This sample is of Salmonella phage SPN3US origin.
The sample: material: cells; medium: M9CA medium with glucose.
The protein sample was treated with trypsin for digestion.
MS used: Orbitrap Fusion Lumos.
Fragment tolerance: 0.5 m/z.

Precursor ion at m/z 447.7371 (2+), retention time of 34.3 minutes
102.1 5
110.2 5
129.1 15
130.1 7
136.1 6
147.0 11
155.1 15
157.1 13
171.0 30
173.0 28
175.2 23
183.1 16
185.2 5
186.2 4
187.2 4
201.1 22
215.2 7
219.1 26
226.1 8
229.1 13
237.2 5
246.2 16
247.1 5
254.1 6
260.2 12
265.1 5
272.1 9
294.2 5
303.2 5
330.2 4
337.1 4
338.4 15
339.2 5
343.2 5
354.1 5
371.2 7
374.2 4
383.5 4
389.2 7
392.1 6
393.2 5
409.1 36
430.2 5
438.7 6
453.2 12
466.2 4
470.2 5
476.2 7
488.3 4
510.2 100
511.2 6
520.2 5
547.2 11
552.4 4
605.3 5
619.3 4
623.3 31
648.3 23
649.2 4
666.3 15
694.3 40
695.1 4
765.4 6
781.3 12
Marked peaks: y1 +R = 175.2, y2 +A = 246.2, y3 +Y = 409.1, y4 +T = 510.2, y5 +L = 623.3, y6 +A = 694.3, y7 +A = 765.4, b2 +EA = 201.1, b3 +A = 272.1, y1-H2O = 157.1, y2-NH3 = 229.1, y3-NH3 = 392.1, y5-H2O = 605.3, b2-H2O = 183.1, b3-H2O = 254.1, a1 = 102.1, a2 = 173.0, immonium Y = 136.1, y4 isotope = 511.2, y6 isotope = 695.1
Match: EAALTYAR (prob. 99%)
Calculated mass: 893.4607 Da
Intensity explained: 52%
Cleavages seen: 7 of 7
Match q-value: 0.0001